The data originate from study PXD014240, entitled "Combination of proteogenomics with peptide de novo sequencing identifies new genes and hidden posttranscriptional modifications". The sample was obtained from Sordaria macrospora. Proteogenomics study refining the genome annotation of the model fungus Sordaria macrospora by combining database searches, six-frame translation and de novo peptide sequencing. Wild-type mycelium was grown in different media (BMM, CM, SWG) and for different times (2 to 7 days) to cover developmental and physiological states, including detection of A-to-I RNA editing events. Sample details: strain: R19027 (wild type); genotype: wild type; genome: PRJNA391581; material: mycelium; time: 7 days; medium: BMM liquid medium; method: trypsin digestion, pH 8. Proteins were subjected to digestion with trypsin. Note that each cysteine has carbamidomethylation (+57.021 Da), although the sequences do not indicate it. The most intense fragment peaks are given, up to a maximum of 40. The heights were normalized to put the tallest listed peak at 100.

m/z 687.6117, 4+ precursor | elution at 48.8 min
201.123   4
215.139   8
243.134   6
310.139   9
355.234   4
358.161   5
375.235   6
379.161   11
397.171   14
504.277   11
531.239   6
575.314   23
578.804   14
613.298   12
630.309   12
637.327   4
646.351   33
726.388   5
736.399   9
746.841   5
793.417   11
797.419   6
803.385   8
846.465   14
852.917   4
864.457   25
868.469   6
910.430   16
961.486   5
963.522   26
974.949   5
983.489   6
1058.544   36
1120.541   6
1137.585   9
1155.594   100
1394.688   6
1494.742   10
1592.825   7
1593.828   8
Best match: VTSENVPPKQEGVGAVPPDSLAAESIR
Confidence in the match: fairly confident
Next best: none in contention
Chemical formula: C118H195N33O42
Calculated monoisotopic mass: 2746.4137 Da
Error: +1.4 ppm
Source protein: Uncharacterized protein (SMACR_06294, A0A8S9A3K9)
Measured neutral mass: 2746.418 Da
Residues whose order the peaks leave open: V1-T2, S3-N5, P7-V16, S20-L21, S25-R27
Peak labels: 1155.594 y11, 1058.544 y10, 646.351 y6, 575.314 y5, 397.171 int PPDS, 846.465 y8, 630.309 b6, 504.277 y4, 310.139 int PPD, 1137.585 y11-18, 1593.828 b16 iso1, 1592.825 b16, 375.235 y3, 531.239 b5, 961.486 y9, 201.123 b2, 637.327 int PPKQEG